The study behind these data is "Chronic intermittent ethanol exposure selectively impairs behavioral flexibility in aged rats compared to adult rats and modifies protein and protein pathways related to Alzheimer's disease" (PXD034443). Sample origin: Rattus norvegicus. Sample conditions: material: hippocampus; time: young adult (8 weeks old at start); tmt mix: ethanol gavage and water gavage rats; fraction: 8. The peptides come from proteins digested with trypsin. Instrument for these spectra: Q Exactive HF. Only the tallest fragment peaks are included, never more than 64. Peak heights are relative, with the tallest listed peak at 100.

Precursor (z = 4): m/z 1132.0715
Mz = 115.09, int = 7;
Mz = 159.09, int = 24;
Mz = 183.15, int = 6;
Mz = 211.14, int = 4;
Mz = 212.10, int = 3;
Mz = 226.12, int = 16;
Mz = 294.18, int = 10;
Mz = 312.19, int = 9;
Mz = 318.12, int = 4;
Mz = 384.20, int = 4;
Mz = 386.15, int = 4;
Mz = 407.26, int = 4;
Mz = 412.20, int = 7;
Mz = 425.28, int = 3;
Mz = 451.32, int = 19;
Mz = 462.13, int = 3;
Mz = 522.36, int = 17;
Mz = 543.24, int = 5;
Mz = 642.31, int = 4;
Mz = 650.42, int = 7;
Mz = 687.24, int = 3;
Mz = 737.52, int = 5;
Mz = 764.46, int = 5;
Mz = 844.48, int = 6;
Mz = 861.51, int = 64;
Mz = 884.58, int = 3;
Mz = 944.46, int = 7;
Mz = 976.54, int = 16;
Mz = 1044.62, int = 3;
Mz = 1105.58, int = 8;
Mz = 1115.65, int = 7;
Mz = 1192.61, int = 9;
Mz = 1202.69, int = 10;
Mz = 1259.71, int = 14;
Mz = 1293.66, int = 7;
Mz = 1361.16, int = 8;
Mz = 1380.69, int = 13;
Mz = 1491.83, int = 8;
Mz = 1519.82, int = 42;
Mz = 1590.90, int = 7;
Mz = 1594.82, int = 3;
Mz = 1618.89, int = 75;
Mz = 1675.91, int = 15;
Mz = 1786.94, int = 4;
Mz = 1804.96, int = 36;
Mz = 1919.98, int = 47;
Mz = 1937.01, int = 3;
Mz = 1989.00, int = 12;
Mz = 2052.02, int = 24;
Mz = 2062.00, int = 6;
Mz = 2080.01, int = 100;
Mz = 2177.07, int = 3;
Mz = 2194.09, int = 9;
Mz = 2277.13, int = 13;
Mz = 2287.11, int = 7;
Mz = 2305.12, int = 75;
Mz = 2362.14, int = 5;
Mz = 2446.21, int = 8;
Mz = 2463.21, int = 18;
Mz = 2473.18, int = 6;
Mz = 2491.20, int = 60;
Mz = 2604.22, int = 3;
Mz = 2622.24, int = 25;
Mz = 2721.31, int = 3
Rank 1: (+304.21)-K(+304.21)FC(+57.02)ASGPYVGEDC(+57.02)PQWMVPITISTSEDPNQAK(+304.21)
Estimated confidence: firm
Error: -0.4 ppm | Explained intensity: 94% | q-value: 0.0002 | Source protein: Aminopeptidase (Npepps, F1M9V7) | Position in protein: 526-557 | Protein's organism: Rattus norvegicus | Measured neutral mass: 4524.257 Da | Stretches of unproven order: P7-Y8, P19-I20, T21-I22
Interpreted peaks:
y1+: 451.32
y2+: 522.36
y3+: 650.42
y4+: 764.46
y5+: 861.51
y6+: 976.54
y7+: 1105.58
y8+: 1192.61
y9+: 1293.66
y10+: 1380.69
y12+: 1594.82
b1+: 737.52
b2+: 884.58
b3+: 1044.62
b4+: 1115.65
b5+: 1202.69
b6+: 1259.71
b8+: 1519.82
b9+: 1618.89
b10+: 1675.91
b11+: 1804.96
b12+: 1919.98
b13+: 2080.01
b14+: 2177.07
b15+: 2305.12
b16+: 2491.20
b17+: 2622.24
b18+: 2721.31
b18++: 1361.16
y5-NH3+: 844.48
b11-H2O+: 1786.94
b13-H2O+: 2062.00
b15-H2O+: 2287.11
b16-H2O+: 2473.18
b17-H2O+: 2604.22
a8+: 1491.83
a9+: 1590.90
a13+: 2052.02
a15+: 2277.13
a16+: 2463.21
int. PI-CO: 183.15
int. PI: 211.14
int. PN: 212.10
int. PQ: 226.12
int. PIT-H2O: 294.18
int. PIT: 312.19
int. WM: 318.12
int. C(+57.02)PQ: 386.15
int. PQW: 412.20
int. PITI: 425.28
int. GEDC(+57.02): 462.13
int. PQWM: 543.24
int. PQWMV: 642.31
immonium W: 159.09